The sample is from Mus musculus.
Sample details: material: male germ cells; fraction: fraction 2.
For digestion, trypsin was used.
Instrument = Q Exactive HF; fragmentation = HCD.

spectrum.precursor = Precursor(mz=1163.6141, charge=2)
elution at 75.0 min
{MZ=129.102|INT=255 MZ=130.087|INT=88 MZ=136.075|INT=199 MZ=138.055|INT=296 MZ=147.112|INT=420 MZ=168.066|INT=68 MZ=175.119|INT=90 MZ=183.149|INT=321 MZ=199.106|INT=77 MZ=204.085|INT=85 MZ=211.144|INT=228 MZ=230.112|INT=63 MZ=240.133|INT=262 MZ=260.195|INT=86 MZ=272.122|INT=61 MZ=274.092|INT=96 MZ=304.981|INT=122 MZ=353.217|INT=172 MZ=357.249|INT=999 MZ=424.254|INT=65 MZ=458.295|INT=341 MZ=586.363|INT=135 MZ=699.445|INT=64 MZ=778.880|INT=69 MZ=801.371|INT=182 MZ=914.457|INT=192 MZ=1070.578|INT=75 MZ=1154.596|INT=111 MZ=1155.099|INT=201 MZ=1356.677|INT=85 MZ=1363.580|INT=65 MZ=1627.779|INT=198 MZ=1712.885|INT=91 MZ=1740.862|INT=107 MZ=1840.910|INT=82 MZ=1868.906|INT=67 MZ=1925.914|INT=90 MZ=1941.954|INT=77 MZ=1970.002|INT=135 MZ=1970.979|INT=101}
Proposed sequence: ADRDITEINNLTAEAIQTPLK, probability 99%
PTMs: none | Theoretical neutral mass: 2325.2176 Da | Error: -1.7 ppm | Intensity explained: 71% | Bonds covered: 11 of 20 | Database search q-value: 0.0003 | Source protein: Borealin (Cdca8, Q8BHX3) | Residues: 89-109 | Order not fixed by the main ion series: A1-D2, R3-E7, N9-T12, A13-E14
Fragment assignments: 357.249 y3, 147.112 y1, 458.295 y4, 183.149 int. PL-CO, 129.102 y1-H2O, 211.144 int. PL, 1155.099 prec-NH3^2, 1627.779 b15, 914.457 b8, 801.371 b7, 586.363 y5, 1970.002 b18, 1154.596 prec-H2O^2, 1740.862 b16, 1712.885 a16, 130.087 y1-NH3, 260.195 y2, 1356.677 b12, 199.106 int. TP, 1070.578 y19^2, 778.880 b14^2, 1868.906 b17, 699.445 y6, 230.112 int. QT, 272.122 int. AEA